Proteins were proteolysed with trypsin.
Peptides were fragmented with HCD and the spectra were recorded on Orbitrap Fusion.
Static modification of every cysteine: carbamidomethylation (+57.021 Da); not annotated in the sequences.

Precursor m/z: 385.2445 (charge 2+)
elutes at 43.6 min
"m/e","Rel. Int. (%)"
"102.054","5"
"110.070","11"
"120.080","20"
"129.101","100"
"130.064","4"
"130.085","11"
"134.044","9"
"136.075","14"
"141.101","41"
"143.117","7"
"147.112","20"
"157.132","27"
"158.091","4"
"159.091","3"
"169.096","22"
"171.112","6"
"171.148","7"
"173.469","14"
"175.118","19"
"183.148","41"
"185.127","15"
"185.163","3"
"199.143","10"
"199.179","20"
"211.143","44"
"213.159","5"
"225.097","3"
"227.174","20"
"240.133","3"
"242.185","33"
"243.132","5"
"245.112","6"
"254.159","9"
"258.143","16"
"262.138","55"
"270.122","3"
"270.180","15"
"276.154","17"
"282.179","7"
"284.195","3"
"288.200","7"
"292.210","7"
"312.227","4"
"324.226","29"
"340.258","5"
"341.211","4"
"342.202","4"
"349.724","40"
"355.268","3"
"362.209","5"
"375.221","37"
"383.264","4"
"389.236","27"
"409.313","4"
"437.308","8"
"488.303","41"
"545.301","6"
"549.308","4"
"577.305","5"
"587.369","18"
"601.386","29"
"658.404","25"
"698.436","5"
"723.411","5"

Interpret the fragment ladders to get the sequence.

Precursor m/z 385.2445 at 2+ works out to 768.474 Da neutral mass.

y ladder from the C-terminus, baseline water + proton = 19.018:
y1 134.044: +115.026 = D
y2 262.138: +128.094 = K
y3 375.221: +113.083 = L/I
y4 488.303: +113.082 = L/I
y5 601.386: +113.083 = L/I
y6 698.436: +97.050 = P
From the end of the y ladder to the whole peptide (MH+): 71.05 = A

b ladder (N-terminus first), start = proton (1.007):
b2 169.096: +168.089 = a gap, perhaps A + P
b3 282.179: +113.083 = L/I

The matched peptide reads APLILKD and has a calculated mass of 768.475 Da. Note that the steps do not separate L from I.

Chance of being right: 0.98
Ions assigned: [(134.04, "y1"), (141.10, "a2"), (169.10, "b2"), (245.11, "y2-NH3"), (262.14, "y2"), (282.18, "b3"), (324.23, "int(PLI)"), (340.26, "int(LIL)"), (341.21, "y6-NH3++"), (349.72, "y6++"), (355.27, "int(ILK)"), (375.22, "y3"), (437.31, "int(PLIL)"), (488.30, "y4"), (601.39, "y5"), (698.44, "y6")]